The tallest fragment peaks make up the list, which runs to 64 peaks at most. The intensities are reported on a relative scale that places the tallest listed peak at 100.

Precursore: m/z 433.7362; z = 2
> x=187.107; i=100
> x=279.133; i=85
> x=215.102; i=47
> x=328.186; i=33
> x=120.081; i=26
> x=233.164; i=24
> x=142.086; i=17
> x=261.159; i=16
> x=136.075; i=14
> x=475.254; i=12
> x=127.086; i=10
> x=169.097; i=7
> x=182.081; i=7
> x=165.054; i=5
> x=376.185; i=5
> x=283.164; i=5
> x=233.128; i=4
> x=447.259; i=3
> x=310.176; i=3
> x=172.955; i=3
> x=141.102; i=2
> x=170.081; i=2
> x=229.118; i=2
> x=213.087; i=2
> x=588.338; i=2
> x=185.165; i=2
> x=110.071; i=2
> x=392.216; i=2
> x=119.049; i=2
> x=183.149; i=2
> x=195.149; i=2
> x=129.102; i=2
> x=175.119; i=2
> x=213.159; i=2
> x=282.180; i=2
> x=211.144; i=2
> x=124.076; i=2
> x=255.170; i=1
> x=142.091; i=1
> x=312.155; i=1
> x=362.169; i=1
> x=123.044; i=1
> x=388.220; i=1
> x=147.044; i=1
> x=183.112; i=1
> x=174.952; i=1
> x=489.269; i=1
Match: DVIFIPY
Probability correct: 95%
Modified residues: none
Source protein: Bm2419 (Bm9475, A0A4E9EZ45)
Organism: Brugia malayi
Specificity: one end was not made by the enzyme
Order not fixed by the main ion series: D1-V2
Peak assignments: [(182.081, "y1"), (279.133, "y2"), (392.216, "y3"), (215.102, "b2"), (328.186, "b3"), (475.254, "b4"), (588.338, "b5"), (310.176, "b3-H2O"), (187.107, "a2"), (447.259, "a4"), (183.149, "int. IP-CO"), (185.165, "int. VI-CO"), (211.144, "int. IP"), (213.159, "int. VI"), (233.164, "int. IF-CO"), (261.159, "int. IF"), (120.081, "imm(F)"), (136.075, "imm(Y)")]

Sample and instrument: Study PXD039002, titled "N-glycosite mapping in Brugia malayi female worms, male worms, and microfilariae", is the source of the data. Species sampled: Brugia malayi. The sample: material: microfilariae; time: microfilariae; treatment: PNGase F deglycosylation in 18O water; extract: total tryptic peptides (no enrichment). The protein sample was treated with trypsin for digestion. Recorded with HCD fragmentation (instrument: Q Exactive).